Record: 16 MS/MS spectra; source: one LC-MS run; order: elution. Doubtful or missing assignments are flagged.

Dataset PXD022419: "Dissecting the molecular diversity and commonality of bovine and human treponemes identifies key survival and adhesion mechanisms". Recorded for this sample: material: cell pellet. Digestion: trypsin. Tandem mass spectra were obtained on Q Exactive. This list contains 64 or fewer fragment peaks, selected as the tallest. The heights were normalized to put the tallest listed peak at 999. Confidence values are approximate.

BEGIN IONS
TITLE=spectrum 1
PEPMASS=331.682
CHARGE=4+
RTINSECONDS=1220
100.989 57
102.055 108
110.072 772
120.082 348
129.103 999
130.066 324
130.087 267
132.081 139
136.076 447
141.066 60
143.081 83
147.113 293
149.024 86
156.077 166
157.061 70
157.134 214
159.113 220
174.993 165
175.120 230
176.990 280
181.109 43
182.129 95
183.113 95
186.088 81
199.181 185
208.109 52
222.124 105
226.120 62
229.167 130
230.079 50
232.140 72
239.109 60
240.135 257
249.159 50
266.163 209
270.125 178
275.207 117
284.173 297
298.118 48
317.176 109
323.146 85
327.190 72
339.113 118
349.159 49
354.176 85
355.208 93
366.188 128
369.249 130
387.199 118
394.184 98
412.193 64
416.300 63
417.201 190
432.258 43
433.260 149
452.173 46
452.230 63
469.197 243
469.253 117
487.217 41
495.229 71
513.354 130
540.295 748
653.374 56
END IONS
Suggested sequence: EKNDALLANAHK - 99%
Molecular formula: C56H94N18O19 | Cleavages seen: 7 of 11 | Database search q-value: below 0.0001 | Precursor neutral mass: 1322.699 Da
Annotated peaks:
  147.11 y1
  284.17 y2
  355.21 y3
  469.25 y4
  540.30 y5
  653.37 y6
  327.19 y6^2
  487.22 b4
  129.10 y1-18
  130.09 y1-17
  266.16 y2-18
  452.23 y4-17
  240.14 b2-18
  354.18 b3-18
  469.20 b4-18
  102.06 a1
  323.15 int NAH
  369.25 int ALLA
  394.18 int ANAH
  110.07 imm(H)

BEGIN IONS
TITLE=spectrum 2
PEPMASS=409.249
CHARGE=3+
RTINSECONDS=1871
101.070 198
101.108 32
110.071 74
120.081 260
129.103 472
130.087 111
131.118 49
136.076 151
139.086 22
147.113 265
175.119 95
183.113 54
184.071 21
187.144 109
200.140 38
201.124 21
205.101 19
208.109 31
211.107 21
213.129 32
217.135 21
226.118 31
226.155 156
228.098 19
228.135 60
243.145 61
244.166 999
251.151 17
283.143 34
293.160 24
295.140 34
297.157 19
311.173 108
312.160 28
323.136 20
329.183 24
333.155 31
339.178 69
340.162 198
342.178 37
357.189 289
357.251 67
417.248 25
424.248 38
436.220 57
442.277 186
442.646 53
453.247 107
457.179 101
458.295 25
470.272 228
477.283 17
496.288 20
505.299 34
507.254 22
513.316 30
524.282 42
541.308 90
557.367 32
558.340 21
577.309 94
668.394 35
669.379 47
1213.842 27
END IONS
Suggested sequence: KNNIAQVTIPK - 99%
Molecular formula: C54H96N16O16 | Cleavages seen: 9 of 10 | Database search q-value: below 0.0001 | Precursor neutral mass: 1224.725 Da
Annotated peaks:
  147.11 y1
  244.17 y2
  357.25 y3
  458.30 y4
  557.37 y5
  243.15 b2
  357.19 b3
  470.27 b4
  541.31 b5
  129.10 y1-18
  130.09 y1-17
  226.16 y2-18
  668.39 y6-17
  226.12 b2-17
  339.18 b3-18
  340.16 b3-17
  453.25 b4-17
  524.28 b5-17
  101.11 a1
  442.28 a4
  513.32 a5
  183.11 int VT-18
  200.14 int NI-28
  201.12 int VT
  228.14 int NI
  311.17 int QVT-18
  329.18 int QVT
  342.18 int NNI
  101.07 imm(Q)

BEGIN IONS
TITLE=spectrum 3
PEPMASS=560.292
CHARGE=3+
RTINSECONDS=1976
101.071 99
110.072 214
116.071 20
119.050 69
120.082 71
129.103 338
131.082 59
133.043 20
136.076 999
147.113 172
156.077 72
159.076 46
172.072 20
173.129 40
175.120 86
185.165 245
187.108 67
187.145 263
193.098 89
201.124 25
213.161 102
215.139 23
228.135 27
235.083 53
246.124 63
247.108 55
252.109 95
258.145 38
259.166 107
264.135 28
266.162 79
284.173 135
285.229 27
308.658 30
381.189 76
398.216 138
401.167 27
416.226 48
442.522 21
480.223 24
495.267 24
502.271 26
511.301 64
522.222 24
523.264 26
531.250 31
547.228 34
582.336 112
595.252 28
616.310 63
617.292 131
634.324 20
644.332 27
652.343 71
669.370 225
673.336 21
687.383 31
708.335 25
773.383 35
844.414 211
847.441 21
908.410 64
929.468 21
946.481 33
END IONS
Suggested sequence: QYKVDVGGYSAINHK - 99%
Molecular formula: C75H115N21O23 | Cleavages seen: 9 of 14 | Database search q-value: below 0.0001 | Precursor neutral mass: 1677.854 Da
Annotated peaks:
  147.11 y1
  284.17 y2
  398.22 y3
  511.30 y4
  582.34 y5
  669.37 y6
  946.48 y9
  634.32 b5
  847.44 b8
  129.10 y1-18
  266.16 y2-18
  381.19 y3-17
  652.34 y6-17
  502.27 b4-17
  616.31 b5-18
  617.29 b5-17
  308.66 b5-18^2
  773.38 b7-17
  101.07 a1
  264.14 a2
  131.08 int SA-28
  159.08 int SA
  228.14 int IN
  252.11 int NH
  110.07 imm(H)
  136.08 imm(Y)

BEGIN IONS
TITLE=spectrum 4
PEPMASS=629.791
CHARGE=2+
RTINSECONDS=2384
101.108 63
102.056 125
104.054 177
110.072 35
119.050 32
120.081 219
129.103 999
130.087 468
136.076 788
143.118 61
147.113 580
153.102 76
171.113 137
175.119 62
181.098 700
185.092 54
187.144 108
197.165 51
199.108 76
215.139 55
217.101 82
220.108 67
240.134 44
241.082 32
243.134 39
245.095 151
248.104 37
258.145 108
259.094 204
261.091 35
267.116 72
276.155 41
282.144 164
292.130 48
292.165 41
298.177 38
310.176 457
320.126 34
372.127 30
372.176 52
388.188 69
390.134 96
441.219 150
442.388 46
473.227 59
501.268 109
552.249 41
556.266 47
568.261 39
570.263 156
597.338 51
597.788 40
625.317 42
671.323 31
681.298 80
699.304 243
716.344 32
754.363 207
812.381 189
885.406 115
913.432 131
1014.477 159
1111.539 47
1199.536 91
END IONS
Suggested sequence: M[Oxidation]PTTIEEMYK - 99%
Molecular formula: C54H87N11O19S2 | Cleavages seen: 9 of 9 | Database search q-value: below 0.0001 | Precursor neutral mass: 1257.567 Da
Annotated peaks:
  147.11 y1
  310.18 y2
  441.22 y3
  570.26 y4
  699.30 y5
  812.38 y6
  913.43 y7
  1014.48 y8
  1111.54 y9
  556.27 y9^2
  245.10 b2
  129.10 y1-18
  130.09 y1-17
  292.17 y2-18
  552.25 y4-18
  681.30 y5-18
  181.10 b2-64
  282.14 b3-64
  625.32 b6-64
  754.36 b7-64
  885.41 b8-64
  217.10 a2
  597.79 parent-64^2
  171.11 int PT-28
  187.14 int TI-28
  199.11 int PT
  215.14 int TI
  241.08 int EE-18
  243.13 int IE
  259.09 int EE
  261.09 int EM
  372.18 int IEE
  390.13 int EEM
  473.23 int TIEE
  671.32 int PTTIEE
  101.11 imm(K)
  102.06 imm(E)
  104.05 imm(M)
  136.08 imm(Y)

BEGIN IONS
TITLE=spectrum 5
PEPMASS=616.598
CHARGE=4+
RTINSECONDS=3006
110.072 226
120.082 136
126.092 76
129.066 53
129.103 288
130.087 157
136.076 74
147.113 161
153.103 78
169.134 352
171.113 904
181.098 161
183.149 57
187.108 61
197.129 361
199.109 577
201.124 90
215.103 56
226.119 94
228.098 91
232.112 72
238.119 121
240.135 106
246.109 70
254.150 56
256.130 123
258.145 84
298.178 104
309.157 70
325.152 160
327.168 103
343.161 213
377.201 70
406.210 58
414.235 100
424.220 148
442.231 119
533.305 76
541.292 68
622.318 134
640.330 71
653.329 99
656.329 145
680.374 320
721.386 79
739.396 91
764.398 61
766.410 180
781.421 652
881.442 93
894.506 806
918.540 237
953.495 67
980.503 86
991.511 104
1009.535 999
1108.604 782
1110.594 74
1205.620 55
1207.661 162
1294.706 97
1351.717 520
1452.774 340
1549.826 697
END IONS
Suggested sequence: VGTVVC[Carbamidomethyl]VGGGIGAAPLHPIAQAYKK - 60%
Precursor neutral mass: 2462.363 Da
Annotated peaks:
  147.11 y1
  918.54 y8
  258.15 b3
  130.09 y1-17
  240.14 b3-18
  764.40 b17-18^2
  129.10 a2
  110.07 imm(H)
  136.08 imm(Y)
Probably mixed in: VPTPTGSVVDLTFRTEK (3+), giving b2 197.13, b3 298.18, y3 377.20, y4 533.31, b7 640.33, y5 680.37, b8 739.40, y6 781.42, y7 894.51, b10 953.50, y8 1009.54, y9 1108.60, y10 1207.66, y11 1294.71, y12 1351.72, y13 1452.77, y14 1549.83

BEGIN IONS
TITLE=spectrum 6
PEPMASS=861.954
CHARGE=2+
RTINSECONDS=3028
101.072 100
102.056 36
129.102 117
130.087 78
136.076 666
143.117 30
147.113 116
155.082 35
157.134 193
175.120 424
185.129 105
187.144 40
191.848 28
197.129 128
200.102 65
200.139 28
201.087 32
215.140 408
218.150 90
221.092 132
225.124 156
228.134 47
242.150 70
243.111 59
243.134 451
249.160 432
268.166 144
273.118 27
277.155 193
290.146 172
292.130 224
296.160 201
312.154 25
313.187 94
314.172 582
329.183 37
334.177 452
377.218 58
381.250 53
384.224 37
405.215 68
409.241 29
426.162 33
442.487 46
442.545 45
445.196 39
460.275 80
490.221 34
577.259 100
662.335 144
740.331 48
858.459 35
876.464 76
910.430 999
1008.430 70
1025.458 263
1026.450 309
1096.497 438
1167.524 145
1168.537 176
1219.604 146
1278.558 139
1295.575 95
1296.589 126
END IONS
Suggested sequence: LYGAVTNQTLSDELAK - 99%
Molecular formula: C75H123N19O27 | Cleavages seen: 9 of 15 | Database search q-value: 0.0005 | Precursor neutral mass: 1721.893 Da
Annotated peaks:
  147.11 y1
  218.15 y2
  460.28 y4
  662.34 y6
  876.46 y8
  1219.60 y11
  277.16 b2
  334.18 b3
  405.22 b4
  129.10 y1-18
  130.09 y1-17
  200.14 y2-18
  858.46 y8-18
  249.16 a2
  377.22 a4
  228.13 int GAV
  292.13 int YGA
  296.16 int ELA-18
  314.17 int ELA
  329.18 int GAVT
  445.20 int LSDE
  101.07 imm(Q)
  102.06 imm(E)
  136.08 imm(Y)

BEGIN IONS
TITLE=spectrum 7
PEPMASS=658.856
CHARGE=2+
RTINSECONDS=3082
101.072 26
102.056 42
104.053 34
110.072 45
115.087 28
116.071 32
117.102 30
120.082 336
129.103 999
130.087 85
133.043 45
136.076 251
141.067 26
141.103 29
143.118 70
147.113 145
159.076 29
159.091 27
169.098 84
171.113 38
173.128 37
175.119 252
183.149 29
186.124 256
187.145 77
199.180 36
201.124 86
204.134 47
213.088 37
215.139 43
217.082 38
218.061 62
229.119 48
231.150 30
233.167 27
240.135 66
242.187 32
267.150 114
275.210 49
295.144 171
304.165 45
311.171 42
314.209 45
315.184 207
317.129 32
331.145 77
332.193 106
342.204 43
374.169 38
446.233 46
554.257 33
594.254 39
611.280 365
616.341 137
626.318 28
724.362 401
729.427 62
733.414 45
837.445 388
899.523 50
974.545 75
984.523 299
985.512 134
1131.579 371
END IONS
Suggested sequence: GKFFLIGYSER - 99%
Molecular formula: C63H93N15O16 | Cleavages seen: 8 of 10 | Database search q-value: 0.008 | Precursor neutral mass: 1315.697 Da
Annotated peaks:
  175.12 y1
  304.17 y2
  554.26 y4
  611.28 y5
  724.36 y6
  837.45 y7
  984.52 y8
  1131.58 y9
  186.12 b2
  374.17 y3-17
  594.25 y5-17
  169.10 b2-17
  315.18 b3-18
  143.12 int IG-28
  171.11 int IG
  217.08 int SE
  267.15 int FF-28
  295.14 int FF
  102.06 imm(E)
  120.08 imm(F)
  136.08 imm(Y)

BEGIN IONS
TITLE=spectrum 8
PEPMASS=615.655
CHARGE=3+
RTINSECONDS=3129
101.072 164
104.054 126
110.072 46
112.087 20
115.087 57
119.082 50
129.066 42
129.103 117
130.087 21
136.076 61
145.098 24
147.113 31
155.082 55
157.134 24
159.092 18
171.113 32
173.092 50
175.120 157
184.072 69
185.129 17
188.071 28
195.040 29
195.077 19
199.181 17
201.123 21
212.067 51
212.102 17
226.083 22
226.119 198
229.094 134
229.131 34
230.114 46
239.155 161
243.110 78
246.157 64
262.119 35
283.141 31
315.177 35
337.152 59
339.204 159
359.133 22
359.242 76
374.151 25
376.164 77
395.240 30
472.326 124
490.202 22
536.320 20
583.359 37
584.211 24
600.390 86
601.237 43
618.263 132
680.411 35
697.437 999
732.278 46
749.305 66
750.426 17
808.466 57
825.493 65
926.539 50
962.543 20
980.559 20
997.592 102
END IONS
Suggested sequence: NNFNQMVATQPQLIAR - 99%
Molecular formula: C79H129N25O24S | Cleavages seen: 14 of 15 | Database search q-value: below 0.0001 | Precursor neutral mass: 1843.943 Da
Annotated peaks:
  175.12 y1
  246.16 y2
  359.24 y3
  472.33 y4
  600.39 y5
  697.44 y6
  825.49 y7
  926.54 y8
  997.59 y9
  229.09 b2
  376.16 b3
  490.20 b4
  618.26 b5
  749.31 b6
  229.13 y2-17
  583.36 y5-17
  680.41 y6-17
  808.47 y7-17
  980.56 y9-17
  212.07 b2-17
  359.13 b3-17
  601.24 b5-17
  732.28 b6-17
  145.10 int AT-28
  155.08 int AT-18
  157.13 int IA-28
  171.11 int VA
  173.09 int AT
  185.13 int IA
  212.10 int TQ-18
  226.12 int QP
  230.11 int TQ
  243.11 int NQ
  262.12 int NF
  339.20 int PQL
  374.15 int NQM
  101.07 imm(Q)
  104.05 imm(M)
  112.09 imm(R-17)

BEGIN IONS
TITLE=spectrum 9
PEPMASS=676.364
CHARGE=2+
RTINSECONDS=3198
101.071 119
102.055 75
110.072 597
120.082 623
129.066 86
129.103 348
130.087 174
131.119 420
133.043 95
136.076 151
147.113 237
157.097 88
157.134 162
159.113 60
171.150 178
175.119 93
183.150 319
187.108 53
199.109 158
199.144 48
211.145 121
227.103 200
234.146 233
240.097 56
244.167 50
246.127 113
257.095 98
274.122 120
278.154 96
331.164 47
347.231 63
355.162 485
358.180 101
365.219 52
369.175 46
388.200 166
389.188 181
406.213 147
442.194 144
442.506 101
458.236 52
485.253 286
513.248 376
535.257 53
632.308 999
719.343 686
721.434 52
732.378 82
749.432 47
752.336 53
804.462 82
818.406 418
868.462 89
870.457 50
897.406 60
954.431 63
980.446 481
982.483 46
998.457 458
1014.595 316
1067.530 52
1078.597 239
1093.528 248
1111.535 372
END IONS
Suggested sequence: IC[Carbamidomethyl]PIM[Oxidation]AGFVISK - 98%
Molecular formula: C61H102N14O16S2 | Cleavages seen: 6 of 11 | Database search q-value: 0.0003 | Precursor neutral mass: 1350.713 Da
Annotated peaks:
  147.11 y1
  234.15 y2
  347.23 y3
  721.43 y7
  868.46 y8
  1078.60 y10
  274.12 b2
  129.10 y1-18
  130.09 y1-17
  804.46 y8-64
  246.13 a2
  120.08 imm(F)
  133.04 imm(C(cam))
Probably mixed in: IDFHPETGTLVVSPEQMK (3+), giving y2 278.15, y3 406.21, b4 513.25, y4 535.26, y5 632.31, y6 719.34, y7 818.41, b9 998.46

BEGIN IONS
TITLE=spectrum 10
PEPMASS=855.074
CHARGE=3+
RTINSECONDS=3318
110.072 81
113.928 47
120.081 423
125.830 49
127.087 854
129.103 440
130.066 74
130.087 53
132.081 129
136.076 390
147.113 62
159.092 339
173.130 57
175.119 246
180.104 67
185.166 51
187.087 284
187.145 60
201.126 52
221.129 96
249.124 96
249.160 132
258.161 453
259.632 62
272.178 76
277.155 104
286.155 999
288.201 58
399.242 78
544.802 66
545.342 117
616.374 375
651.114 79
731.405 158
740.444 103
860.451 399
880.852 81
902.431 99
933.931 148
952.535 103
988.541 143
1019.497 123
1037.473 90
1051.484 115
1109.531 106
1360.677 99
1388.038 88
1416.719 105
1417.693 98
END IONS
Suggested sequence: VWLYAGM[Oxidation]M[Oxidation]YGNEQKEDAGSLLR - 90%
Molecular formula: C112H171N29O36S2 | Cleavages seen: 10 of 21 | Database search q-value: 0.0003 | Precursor neutral mass: 2562.200 Da
Annotated peaks:
  175.12 y1
  288.20 y2
  545.34 y5
  616.37 y6
  731.41 y7
  860.45 y8
  988.54 y9
  1416.72 y13
  286.16 b2
  399.24 b3
  258.16 a2
  249.16 int LY-28
  277.16 int LY
  136.08 imm(Y)
  159.09 imm(W)

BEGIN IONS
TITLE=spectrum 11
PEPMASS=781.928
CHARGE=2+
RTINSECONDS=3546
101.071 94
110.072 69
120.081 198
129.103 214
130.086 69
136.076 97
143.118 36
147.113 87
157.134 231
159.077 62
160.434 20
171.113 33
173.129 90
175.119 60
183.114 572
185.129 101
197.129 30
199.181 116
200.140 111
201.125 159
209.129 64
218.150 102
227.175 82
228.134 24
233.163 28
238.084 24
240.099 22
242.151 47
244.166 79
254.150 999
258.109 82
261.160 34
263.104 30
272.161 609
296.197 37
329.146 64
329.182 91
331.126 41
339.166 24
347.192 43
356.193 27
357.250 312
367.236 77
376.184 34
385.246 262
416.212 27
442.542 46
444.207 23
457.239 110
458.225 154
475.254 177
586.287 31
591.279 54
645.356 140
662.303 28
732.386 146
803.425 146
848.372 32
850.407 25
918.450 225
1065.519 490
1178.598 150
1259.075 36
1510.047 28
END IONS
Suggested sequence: ISAIIFDASGIQEAK - 99%
Molecular formula: C70H115N17O23 | Cleavages seen: 12 of 14 | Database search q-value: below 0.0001 | Precursor neutral mass: 1561.841 Da
Annotated peaks:
  147.11 y1
  218.15 y2
  347.19 y3
  475.25 y4
  645.36 y6
  732.39 y7
  803.43 y8
  918.45 y9
  1065.52 y10
  1178.60 y11
  201.13 b2
  272.16 b3
  385.25 b4
  129.10 y1-18
  130.09 y1-17
  200.14 y2-18
  329.18 y3-18
  457.24 y4-18
  458.23 y4-17
  183.11 b2-18
  254.15 b3-18
  367.24 b4-18
  173.13 a2
  244.17 a3
  357.25 a4
  143.12 int GI-28
  157.13 int AI-28
  159.08 int SA
  171.11 int GI
  185.13 int AI
  199.18 int II-28
  227.18 int II
  233.16 int IF-28
  240.10 int QE-18
  242.15 int IQ
  258.11 int QE
  261.16 int IF
  263.10 int FD
  329.15 int QEA
  331.13 int DASG
  376.18 int IFD
  101.07 imm(Q)
  120.08 imm(F)

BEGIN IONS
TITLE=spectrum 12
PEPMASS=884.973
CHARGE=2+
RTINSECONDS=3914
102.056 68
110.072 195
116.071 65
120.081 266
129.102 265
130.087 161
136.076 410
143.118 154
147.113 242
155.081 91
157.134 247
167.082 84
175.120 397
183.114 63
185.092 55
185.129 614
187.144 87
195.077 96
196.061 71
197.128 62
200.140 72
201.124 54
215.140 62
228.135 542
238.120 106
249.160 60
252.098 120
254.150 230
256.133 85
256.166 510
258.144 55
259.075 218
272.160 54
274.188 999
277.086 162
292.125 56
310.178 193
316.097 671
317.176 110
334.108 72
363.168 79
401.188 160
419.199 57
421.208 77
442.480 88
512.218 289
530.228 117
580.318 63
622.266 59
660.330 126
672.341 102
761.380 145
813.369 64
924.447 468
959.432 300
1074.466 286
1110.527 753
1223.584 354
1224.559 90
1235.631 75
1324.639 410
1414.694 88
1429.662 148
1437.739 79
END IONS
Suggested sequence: LAAVSLLEHYYQAYK - 90%
Molecular formula: C84H125N19O23 | Cleavages seen: 6 of 14 | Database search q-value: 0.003 | Precursor neutral mass: 1767.931 Da
Annotated peaks:
  147.11 y1
  310.18 y2
  672.34 y5
  1414.69 y11
  185.13 b2
  256.17 b3
  129.10 y1-18
  130.09 y1-17
  157.13 a2
  258.14 int AVS
  363.17 int YQA
  102.06 imm(E)
  110.07 imm(H)
  136.08 imm(Y)
Probably mixed in: EM[Oxidation]GLTIWYTAAEDVR (2+), giving y1 175.12, y2 274.19, b2 277.09, b3 334.11, y6 660.33, y7 761.38, y8 924.45, y9 1110.53, y12 1437.74

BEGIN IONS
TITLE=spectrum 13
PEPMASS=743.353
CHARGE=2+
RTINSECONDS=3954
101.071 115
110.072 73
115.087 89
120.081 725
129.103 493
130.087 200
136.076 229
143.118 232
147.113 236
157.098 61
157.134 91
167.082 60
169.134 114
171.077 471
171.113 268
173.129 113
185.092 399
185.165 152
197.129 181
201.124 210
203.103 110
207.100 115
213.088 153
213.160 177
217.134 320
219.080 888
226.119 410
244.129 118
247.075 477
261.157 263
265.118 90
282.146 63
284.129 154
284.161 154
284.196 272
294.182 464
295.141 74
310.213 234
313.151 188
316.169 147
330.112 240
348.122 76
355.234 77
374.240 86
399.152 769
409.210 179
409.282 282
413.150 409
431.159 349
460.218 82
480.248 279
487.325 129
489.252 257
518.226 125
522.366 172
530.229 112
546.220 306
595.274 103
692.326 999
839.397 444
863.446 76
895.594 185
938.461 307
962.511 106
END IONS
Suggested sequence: DMTTVVFPDADFK - 99%
Molecular formula: C67H100N14O22S | Cleavages seen: 10 of 12 | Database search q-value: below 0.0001 | Precursor neutral mass: 1484.691 Da
Annotated peaks:
  147.11 y1
  294.18 y2
  409.21 y3
  480.25 y4
  595.27 y5
  692.33 y6
  839.40 y7
  938.46 y8
  247.08 b2
  348.12 b3
  129.10 y1-18
  130.09 y1-17
  330.11 b3-18
  431.16 b4-18
  530.23 b5-18
  219.08 a2
  399.15 int PDAD
  546.22 int PDADF
  120.08 imm(F)
Probably mixed in: FPQSMPVIVLINK (2+), giving y2 261.16, y3 374.24, b4 460.22, y4 487.33, y8 895.59

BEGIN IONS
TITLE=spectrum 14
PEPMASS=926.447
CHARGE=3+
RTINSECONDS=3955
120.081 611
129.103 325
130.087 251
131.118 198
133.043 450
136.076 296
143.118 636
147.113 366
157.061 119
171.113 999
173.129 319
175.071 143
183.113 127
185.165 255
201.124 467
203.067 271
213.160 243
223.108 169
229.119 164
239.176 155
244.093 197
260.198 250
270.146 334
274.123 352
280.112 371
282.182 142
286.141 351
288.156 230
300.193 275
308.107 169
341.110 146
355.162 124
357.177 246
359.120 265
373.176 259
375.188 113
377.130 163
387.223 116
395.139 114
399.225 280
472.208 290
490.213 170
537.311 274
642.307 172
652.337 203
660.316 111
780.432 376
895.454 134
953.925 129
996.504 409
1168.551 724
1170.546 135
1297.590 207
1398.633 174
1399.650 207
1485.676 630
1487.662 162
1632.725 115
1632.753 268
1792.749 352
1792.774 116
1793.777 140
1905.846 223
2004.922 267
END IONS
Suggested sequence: IGLDSSSIVLC[Carbamidomethyl]FSTEGDTDKDNYLK - 98%
Molecular formula: C119H189N29O45S | Cleavages seen: 18 of 24 | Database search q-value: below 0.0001 | Precursor neutral mass: 2776.319 Da
Annotated peaks:
  147.11 y1
  260.20 y2
  537.31 y4
  652.34 y5
  780.43 y6
  895.45 y7
  996.50 y8
  1168.55 y10
  1297.59 y11
  1398.63 y12
  1485.68 y13
  1632.73 y14
  1792.77 y15
  1905.85 y16
  2004.92 y17
  171.11 b2
  399.23 b4
  660.32 b7
  129.10 y1-18
  130.09 y1-17
  642.31 b7-18
  143.12 a2
  157.06 int SS-18
  173.13 int SI-28
  175.07 int SS
  183.11 int SI-18
  185.17 int IV-28
  201.12 int SI
  203.07 int DS
  213.16 int IV
  229.12 int LD
  270.15 int SSI-18
  274.12 int LC[Carbamidomethyl]
  280.11 int C[Carbamidomethyl]F-28
  282.18 int SIV-18
  286.14 int GLD
  288.16 int SSI
  300.19 int SIV
  308.11 int C[Carbamidomethyl]F
  373.18 int GLDS
  375.19 int SSSI
  377.13 int DSSS
  387.22 int SSIV
  395.14 int C[Carbamidomethyl]FS
  120.08 imm(F)
  133.04 imm(C(cam))
  136.08 imm(Y)
  1793.78 y15+i

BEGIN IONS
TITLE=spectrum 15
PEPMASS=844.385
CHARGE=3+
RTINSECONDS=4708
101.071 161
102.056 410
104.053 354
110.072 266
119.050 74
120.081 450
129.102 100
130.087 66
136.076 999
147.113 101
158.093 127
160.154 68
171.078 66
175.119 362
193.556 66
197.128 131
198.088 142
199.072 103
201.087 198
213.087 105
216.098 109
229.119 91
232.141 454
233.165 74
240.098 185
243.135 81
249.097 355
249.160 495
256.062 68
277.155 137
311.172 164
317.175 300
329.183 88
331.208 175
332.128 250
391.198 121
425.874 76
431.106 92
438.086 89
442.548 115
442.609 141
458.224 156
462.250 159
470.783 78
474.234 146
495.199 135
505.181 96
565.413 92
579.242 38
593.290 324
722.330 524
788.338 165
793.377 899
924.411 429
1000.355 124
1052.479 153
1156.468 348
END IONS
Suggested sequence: YINTIEVAETSEEQMAEMMVGR - 90%
Molecular formula: C105H171N27O39S3 | Cleavages seen: 11 of 21 | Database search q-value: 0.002 | Precursor neutral mass: 2530.133 Da
Annotated peaks:
  175.12 y1
  232.14 y2
  331.21 y3
  462.25 y4
  593.29 y5
  722.33 y6
  793.38 y7
  924.41 y8
  1052.48 y9
  277.16 b2
  391.20 b3
  158.09 y1-17
  474.23 b4-18
  249.16 a2
  198.09 int NT-18
  201.09 int AE
  216.10 int NT
  229.12 int EV
  243.14 int IE
  311.17 int INT-18
  329.18 int INT
  332.13 int MAE
  458.22 int NTIE
  101.07 imm(Q)
  102.06 imm(E)
  104.05 imm(M)
  136.08 imm(Y)

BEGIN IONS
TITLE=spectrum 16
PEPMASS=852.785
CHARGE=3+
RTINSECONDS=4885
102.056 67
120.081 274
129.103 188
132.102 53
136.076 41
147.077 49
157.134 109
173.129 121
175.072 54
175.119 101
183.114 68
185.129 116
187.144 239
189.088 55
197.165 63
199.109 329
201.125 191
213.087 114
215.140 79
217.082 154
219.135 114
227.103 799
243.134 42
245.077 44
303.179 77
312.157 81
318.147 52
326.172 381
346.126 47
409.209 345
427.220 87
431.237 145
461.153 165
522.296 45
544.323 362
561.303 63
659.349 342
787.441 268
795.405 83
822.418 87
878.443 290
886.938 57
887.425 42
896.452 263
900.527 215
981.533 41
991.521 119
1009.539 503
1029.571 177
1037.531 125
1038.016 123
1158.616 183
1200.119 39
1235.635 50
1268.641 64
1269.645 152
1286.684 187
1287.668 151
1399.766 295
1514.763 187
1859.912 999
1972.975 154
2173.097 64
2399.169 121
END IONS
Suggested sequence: ALLEEVAKIEGENESPDLISLSSL - 60%
Precursor neutral mass: 2555.333 Da
Annotated peaks:
  132.10 y1
  219.14 y2
  185.13 b2
  201.13 y2-18
  157.13 a2
  102.06 imm(E)
Probably mixed in: KIDGFSFTIPEVTISEEDIQEELKDIQQR (4+), giving y1 175.12, y2 303.18, y3 431.24, y4 544.32, b5 561.30, y5 659.35, y6 787.44, b7 795.41, b8 896.45, y7 900.53, b9 1009.54, y8 1029.57, y9 1158.62, b11 1235.64, y16 1972.98, y18 2173.10